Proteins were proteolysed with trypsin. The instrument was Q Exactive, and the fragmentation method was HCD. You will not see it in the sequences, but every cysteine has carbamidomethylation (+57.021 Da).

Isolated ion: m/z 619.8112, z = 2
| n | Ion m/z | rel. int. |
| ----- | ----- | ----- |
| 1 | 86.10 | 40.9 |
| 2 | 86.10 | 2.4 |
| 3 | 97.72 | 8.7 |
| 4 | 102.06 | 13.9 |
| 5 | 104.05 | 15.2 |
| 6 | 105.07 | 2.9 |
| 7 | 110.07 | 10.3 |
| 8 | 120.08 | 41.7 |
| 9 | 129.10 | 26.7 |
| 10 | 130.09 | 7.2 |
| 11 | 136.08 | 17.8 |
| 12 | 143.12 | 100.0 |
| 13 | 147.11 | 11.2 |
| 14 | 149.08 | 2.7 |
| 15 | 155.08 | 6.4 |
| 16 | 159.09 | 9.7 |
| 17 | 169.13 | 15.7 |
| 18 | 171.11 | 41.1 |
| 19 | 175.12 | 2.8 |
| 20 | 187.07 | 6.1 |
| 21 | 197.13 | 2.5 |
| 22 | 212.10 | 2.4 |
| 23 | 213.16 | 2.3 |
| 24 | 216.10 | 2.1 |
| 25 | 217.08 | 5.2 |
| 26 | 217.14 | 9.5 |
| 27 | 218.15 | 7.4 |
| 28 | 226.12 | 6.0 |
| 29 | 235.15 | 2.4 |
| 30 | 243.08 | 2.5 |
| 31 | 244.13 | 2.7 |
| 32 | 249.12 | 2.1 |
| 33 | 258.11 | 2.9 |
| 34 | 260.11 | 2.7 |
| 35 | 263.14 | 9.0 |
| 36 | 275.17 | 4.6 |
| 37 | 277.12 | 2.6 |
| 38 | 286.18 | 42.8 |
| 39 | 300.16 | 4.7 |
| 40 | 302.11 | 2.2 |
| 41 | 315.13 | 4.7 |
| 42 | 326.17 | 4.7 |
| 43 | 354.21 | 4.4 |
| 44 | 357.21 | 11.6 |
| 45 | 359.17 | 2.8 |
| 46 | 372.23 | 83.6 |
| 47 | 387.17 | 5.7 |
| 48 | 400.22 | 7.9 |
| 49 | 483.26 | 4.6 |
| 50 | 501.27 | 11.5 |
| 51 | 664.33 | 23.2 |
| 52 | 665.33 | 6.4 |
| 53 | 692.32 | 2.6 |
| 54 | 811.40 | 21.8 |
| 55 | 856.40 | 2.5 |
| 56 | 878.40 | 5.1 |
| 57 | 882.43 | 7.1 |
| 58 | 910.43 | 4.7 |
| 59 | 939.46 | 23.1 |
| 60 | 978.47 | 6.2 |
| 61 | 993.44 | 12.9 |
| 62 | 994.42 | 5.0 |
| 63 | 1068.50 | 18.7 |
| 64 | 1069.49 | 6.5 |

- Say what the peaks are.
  {"86.10": "Imm-L/I", "102.06": "Imm-E", "120.08": "Imm-F", "129.10": "y(1)-H2O", "130.09": "y(1)-NH3", "136.08": "Imm-Y", "143.12": "a(2)", "147.11": "y(1)", "155.08": "internal PG", "171.11": "b(2)", "187.07": "internal EG", "218.15": "y(2)", "226.12": "internal PGA", "258.11": "internal EGA", "275.17": "y(3)", "300.16": "b(3)", "354.21": "y(4)-H2O", "372.23": "y(4)", "483.26": "y(5)-H2O", "501.27": "y(5)", "664.33": "y(6)", "811.40": "y(7)", "882.43": "y(8)", "939.46": "y(9)", "1068.50": "y(10)"}

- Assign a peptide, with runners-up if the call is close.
  GIEGAFYEPGAK 99%